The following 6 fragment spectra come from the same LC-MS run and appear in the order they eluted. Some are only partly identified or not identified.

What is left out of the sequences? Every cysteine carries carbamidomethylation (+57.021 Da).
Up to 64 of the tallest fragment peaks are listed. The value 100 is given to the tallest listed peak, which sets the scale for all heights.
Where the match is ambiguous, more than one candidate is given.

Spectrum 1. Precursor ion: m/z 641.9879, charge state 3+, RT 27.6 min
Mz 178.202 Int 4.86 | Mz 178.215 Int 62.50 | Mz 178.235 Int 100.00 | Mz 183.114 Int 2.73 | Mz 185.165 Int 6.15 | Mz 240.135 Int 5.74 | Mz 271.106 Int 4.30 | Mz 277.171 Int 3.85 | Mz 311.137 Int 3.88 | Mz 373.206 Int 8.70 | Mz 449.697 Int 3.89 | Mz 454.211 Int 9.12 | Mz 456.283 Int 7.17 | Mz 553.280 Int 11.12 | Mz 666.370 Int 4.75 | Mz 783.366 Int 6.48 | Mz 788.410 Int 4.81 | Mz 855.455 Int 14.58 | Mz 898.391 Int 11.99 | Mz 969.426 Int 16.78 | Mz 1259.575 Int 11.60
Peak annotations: 373.206 = y3 +PEK, 783.366 = y7, 898.391 = y8 +N(+0.98), 449.697 = y8++, 969.426 = y9 +A, 456.283 = b4, 277.171 = b5++ +P, 855.455 = b9
Peptide call: KVDLPASSGVAN(+0.98)GESHPEK via the M+1 peak, 80%

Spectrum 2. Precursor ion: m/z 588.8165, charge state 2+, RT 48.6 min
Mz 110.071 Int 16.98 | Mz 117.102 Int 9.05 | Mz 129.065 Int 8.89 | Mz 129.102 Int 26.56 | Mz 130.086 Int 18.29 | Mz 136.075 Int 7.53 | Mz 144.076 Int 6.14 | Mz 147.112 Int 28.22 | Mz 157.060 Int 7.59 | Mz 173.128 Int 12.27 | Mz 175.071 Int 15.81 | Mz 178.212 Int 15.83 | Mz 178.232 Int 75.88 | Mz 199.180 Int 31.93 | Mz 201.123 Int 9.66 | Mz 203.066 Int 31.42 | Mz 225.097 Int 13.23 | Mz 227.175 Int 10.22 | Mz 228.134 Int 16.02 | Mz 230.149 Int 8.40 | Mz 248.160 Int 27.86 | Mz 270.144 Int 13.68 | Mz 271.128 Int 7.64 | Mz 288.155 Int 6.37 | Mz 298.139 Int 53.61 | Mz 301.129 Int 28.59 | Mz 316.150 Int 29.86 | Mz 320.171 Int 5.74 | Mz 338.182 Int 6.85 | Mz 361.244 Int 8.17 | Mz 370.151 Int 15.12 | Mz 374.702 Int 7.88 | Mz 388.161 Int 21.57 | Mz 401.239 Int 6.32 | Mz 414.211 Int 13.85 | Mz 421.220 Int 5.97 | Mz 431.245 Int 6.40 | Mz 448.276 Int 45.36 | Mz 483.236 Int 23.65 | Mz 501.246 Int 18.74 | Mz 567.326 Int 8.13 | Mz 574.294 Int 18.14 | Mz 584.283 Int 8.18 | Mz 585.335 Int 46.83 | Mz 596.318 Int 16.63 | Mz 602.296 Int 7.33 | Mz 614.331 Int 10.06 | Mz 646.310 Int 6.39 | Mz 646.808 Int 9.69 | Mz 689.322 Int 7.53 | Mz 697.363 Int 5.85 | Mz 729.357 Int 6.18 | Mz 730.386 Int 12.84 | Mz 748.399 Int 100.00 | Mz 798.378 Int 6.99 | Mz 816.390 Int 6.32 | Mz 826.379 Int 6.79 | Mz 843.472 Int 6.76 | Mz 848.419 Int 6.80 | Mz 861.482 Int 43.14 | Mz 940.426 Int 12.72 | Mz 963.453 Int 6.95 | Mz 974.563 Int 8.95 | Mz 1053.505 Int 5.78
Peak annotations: 147.112 = y1 +K, 248.160 = y2 +T, 361.244 = y3 +I, 448.276 = y4 +S, 585.335 = y5 +H, 748.399 = y6 +Y, 374.702 = y6++, 861.482 = y7 +I, 431.245 = y7++, 974.563 = y8 +L, 203.066 = b2 +N(+0.98)S, 316.150 = b3 +L, 729.357 = b6 +IYH, 816.390 = b7 +S, 129.102 = y1-H2O, 130.086 = y1-NH3, 230.149 = y2-H2O, 567.326 = y5-H2O, 730.386 = y6-H2O, 843.472 = y7-H2O, 298.139 = b3-H2O, 798.378 = b7-H2O, 175.071 = a2, 288.155 = a3, 173.128 = int. SL-CO, 199.180 = int. LI-CO, 201.123 = int. SL, 225.097 = int. HS, 227.175 = int. LI, 301.129 = int. YH, 320.171 = int. HSI-H2O, 338.182 = int. HSI, 370.151 = int. YHS-H2O, 388.161 = int. YHS, 414.211 = int. IYH, 501.246 = int. IYHS, 110.071 = imm. H, 136.075 = imm. Y
Peptide call: N(+0.98)SLIYHSITK, 99%

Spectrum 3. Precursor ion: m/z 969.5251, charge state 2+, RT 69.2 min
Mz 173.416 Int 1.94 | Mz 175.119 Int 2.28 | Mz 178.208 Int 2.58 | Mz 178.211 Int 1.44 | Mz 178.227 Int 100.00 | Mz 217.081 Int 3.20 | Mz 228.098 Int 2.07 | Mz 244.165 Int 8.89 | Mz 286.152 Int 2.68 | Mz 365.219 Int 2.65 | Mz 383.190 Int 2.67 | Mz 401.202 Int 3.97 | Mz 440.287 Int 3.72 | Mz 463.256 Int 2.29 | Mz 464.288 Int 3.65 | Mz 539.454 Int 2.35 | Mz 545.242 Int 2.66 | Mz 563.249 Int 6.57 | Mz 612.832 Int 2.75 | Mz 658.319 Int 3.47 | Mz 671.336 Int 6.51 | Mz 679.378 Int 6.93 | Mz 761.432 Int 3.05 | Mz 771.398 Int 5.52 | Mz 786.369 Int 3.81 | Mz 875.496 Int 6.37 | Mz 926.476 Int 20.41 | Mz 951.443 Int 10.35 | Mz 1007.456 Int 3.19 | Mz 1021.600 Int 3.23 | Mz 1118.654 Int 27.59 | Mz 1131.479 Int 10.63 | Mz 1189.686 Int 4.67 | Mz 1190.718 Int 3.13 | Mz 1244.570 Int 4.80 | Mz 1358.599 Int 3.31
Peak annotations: 244.165 = y2 +PK, 440.287 = y4 +PV, 1021.600 = y10, 1118.654 = y11 +P, 1189.686 = y12 +A, 401.202 = b4, 383.190 = b4-H2O
Peptide call: IASEISM(+15.99)APPAVVSQPVPK via the M+1 peak, 90%

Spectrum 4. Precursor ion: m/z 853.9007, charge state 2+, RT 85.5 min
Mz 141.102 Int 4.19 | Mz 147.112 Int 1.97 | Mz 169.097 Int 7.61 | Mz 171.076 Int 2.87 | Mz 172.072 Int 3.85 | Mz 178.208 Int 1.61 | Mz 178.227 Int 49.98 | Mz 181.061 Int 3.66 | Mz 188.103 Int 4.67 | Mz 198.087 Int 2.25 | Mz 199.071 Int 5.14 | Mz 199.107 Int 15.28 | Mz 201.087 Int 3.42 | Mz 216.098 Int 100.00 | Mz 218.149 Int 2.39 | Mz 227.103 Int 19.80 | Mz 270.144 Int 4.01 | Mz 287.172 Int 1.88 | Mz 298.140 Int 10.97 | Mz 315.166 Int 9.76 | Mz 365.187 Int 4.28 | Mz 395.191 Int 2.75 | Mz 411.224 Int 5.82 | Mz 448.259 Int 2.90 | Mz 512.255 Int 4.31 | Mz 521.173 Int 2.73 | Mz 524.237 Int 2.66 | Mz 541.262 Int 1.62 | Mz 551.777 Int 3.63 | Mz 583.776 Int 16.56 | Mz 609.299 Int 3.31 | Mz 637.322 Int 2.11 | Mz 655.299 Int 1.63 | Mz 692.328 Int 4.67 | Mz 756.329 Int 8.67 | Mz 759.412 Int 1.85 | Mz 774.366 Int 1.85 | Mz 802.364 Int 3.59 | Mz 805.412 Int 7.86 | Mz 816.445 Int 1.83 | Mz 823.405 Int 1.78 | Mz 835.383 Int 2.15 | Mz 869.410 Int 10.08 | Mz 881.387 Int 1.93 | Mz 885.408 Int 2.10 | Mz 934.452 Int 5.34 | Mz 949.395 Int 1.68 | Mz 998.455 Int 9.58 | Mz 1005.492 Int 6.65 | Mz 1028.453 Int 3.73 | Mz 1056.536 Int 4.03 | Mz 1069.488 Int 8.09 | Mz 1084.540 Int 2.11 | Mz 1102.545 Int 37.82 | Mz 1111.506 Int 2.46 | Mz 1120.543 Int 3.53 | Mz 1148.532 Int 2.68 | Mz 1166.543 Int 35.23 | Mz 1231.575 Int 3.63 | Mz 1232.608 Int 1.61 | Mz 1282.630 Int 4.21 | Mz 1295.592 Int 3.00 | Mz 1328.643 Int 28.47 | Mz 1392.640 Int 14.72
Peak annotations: 147.112 = y1 +K, 218.149 = y2 +A, 365.187 = y3 +M(+15.99), 512.255 = y4 +F, 756.329 = y6 +S(+27.99)E, 869.410 = y7 +L, 998.455 = y8 +E, 1069.488 = y9 +A, 1166.543 = y10 +P, 583.776 = y10++, 1295.592 = y11 +E, 1392.640 = y12 +P, 216.098 = b2 +TN, 315.166 = b3 +V, 541.262 = b5 +PE, 448.259 = y4-CH4SO, 805.412 = y7-CH4SO, 1005.492 = y9-CH4SO, 1102.545 = y10-CH4SO, 1148.532 = y10-H2O, 551.777 = y10-CH4SO++, 1328.643 = y12-CH4SO, 198.087 = b2-H2O, 199.071 = b2-NH3, 298.140 = b3-NH3, 395.191 = b4-NH3, 524.237 = b5-NH3, 692.328 = b7-NH3, 934.452 = b9-NH3, 188.103 = a2, 287.172 = a3, 141.102 = int. PA-CO, 169.097 = int. PA, 199.107 = int. PE-CO, 201.087 = int. AE, 227.103 = int. PE, 411.224 = int. PAEL, 637.322 = int. PEPAEL, 655.299 = int. PAELS(+27.99)E
Peptide call: TNVPEPAELS(+27.99)EFM(+15.99)AK, 85%

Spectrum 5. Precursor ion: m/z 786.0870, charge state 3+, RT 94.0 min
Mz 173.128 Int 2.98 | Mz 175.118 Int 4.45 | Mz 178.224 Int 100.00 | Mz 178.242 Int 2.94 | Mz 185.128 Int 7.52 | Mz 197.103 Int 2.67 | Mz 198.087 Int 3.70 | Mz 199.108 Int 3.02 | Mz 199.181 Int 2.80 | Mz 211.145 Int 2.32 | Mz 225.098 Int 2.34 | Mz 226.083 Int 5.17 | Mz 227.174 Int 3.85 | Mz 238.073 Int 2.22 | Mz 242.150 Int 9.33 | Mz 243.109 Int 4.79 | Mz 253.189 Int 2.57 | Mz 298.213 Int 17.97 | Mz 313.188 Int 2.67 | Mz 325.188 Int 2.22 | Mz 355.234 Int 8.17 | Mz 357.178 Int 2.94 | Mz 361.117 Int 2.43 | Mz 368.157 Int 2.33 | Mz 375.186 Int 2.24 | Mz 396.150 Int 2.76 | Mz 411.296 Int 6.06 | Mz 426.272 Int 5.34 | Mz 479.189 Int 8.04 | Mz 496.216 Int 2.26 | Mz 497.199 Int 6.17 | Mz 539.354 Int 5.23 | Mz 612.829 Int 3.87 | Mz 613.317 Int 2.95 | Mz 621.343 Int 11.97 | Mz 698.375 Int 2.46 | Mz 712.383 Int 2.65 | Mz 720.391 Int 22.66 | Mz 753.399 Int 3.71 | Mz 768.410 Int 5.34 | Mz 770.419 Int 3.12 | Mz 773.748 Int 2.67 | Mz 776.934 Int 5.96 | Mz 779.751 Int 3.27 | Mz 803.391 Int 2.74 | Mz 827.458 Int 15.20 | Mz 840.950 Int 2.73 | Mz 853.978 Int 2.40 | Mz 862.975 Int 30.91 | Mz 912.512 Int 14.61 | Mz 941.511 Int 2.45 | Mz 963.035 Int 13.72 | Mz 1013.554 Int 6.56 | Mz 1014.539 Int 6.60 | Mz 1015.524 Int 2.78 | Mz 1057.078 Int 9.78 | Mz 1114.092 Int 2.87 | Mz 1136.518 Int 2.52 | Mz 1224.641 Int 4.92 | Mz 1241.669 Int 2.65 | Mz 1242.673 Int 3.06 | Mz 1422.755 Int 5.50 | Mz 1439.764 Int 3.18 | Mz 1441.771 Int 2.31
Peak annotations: 175.118 = y1 +R, 770.419 = y6, 1241.669 = y10, 621.343 = y10++, 1439.764 = y12 +PT, 720.391 = y12++, 776.934 = y13++ +L, 827.458 = y14++ +T, 862.975 = y15++ +A, 912.512 = y16++ +V, 963.035 = y17++ +T, 1013.554 = y18++ +T, 1057.078 = y19++ +S, 1114.092 = y20++ +N, 243.109 = b2 +QN, 803.391 = b8, 753.399 = y6-NH3, 1224.641 = y10-NH3, 612.829 = y10-NH3++, 1422.755 = y12-NH3, 768.410 = y13-NH3++, 853.978 = y15-H2O++, 225.098 = b2-H2O, 226.083 = b2-NH3, 779.751 = p-H2O+++, 199.108 = int. PT, 211.145 = int. LP, 325.188 = int. PLN, 1242.673 = y10 M+1
Peptide call: QNSTTVATLPTPLNFPEVNRR via the M+1 peak, 99%

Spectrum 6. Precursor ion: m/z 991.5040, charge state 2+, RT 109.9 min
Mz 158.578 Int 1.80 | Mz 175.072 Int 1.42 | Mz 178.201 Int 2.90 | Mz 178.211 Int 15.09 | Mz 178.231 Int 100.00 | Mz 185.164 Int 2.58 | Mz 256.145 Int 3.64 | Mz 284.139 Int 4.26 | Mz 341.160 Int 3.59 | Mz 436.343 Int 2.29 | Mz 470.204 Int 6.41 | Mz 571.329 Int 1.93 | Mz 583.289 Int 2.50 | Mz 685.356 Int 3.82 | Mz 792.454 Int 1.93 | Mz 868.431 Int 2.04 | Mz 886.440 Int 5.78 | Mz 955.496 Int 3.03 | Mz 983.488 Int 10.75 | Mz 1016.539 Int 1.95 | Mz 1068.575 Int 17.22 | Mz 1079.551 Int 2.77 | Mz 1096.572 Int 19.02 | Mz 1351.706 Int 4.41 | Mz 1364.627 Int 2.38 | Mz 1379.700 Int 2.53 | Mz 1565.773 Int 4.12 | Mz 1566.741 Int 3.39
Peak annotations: 886.440 = y8, 571.329 = b5, 685.356 = b6 +N, 983.488 = b9 +PSN, 1096.572 = b10 +L, 1379.700 = b12 +PW, 1565.773 = b14 +GE, 868.431 = b16++ +LG, 1079.551 = b10-NH3, 185.164 = a2, 955.496 = a9, 1068.575 = a10, 1351.706 = a12, 341.160 = int. PWG, 470.204 = int. PWGE, 583.289 = int. PWGEL
Peptide call: IVSDRNPSNLPWGELGID, 90%

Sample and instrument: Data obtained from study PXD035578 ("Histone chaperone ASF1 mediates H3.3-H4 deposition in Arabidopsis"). The sample under study is from Arabidopsis thaliana. The study asks whether the Arabidopsis histone chaperone ASF1 works with the HIRA (H3.3) or CAF-1 (H3.1) deposition pathway. Immunoprecipitation-mass spectrometry of tagged ASF1A and ASF1B from inflorescences identified interacting proteins, alongside genetic, chromatin and transcriptomic analyses of asf1 mutants. Recorded for this sample: strain: Col-0; method: IP-MS, 140 min gradient, Orbitrap. Digestion: trypsin. Fragmentation = HCD.